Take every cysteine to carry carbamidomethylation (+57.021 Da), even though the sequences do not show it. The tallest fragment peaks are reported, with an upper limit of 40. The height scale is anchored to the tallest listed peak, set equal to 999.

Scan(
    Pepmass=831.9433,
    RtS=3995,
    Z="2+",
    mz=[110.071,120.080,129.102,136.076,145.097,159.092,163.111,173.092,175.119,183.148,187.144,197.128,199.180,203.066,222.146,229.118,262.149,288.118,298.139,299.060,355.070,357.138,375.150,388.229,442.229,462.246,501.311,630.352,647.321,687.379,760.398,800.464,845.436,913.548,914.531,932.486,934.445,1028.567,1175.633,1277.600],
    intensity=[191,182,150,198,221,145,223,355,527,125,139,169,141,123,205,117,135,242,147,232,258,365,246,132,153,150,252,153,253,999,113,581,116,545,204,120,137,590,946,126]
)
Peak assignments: [(175.12, "y1"), (388.23, "y3"), (501.31, "y4"), (630.35, "y5"), (687.38, "y6"), (800.46, "y7"), (913.55, "y8"), (1028.57, "y9"), (1175.63, "y10"), (173.09, "b2"), (288.12, "b3"), (375.15, "b4"), (357.14, "b4-H2O"), (145.10, "a2"), (203.07, "internal-DS"), (229.12, "internal-DL"), (120.08, "immonium F")]
Putative peptide: TADSIFDLLGELNVR
ID confidence: 99%
Other candidates: none
Modified residues: none
Mass error: +5.8 ppm
Share of listed intensity explained: 63%
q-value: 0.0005
Order taken from the database: T1-A2, N13-V14

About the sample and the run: Cleaved with trypsin. MS2 spectra: HCD, acquired on Q Exactive.